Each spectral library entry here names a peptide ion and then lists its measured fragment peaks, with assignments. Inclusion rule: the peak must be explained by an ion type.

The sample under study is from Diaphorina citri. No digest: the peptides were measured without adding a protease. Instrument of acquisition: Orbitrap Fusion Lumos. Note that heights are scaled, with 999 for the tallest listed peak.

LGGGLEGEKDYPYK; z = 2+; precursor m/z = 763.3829
<pre>
129.102 ... 999 <y1-H2O>
130.087 ... 121 <y1-NH3>
136.076 ... 178 <imm(Y)>
147.113 ... 203 <y1>
171.113 ... 162 <b2>
228.135 ... 92 <b3>
257.161 ... 227 <a4>
285.156 ... 236 <b4>
310.176 ... 150 <y2>
407.229 ... 377 <y3>
570.293 ... 254 <y4>
706.837 ... 100 <y13 2+>
813.414 ... 82 <y6>
956.471 ... 90 <b10>
999.481 ... 203 <y8>
1119.541 ... 79 <b11>
1128.524 ... 139 <y9>
</pre>
Est. probability: 0.99

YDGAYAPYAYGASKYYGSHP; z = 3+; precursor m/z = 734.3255
<pre>
110.072 ... 200 <imm(H)>
116.071 ... 59 <y1>
136.076 ... 999 <imm(Y)>
169.099 ... 50 <internal AP>
233.129 ... 149 <internal PY-CO>
244.093 ... 122 <internal DGA>
251.103 ... 182 <a2>
261.124 ... 151 <internal PY>
279.098 ... 248 <b2>
292.130 ... 158 <internal GAY>
332.161 ... 228 <internal YAP>
336.119 ... 366 <b3>
379.161 ... 102 <a4>
403.200 ... 50 <internal AYAP>
407.156 ... 117 <b4>
650.808 ... 51 <y12 2+>
723.321 ... 132 <y6>
732.337 ... 62 <y13 2+>
780.862 ... 337 <y14 2+>
816.380 ... 127 <y15 2+>
897.926 ... 52 <y16 2+>
1066.499 ... 121 <y10>
1229.567 ... 99 <y11>
1300.611 ... 54 <y12>
1560.726 ... 67 <y14>
</pre>
Est. probability: 0.99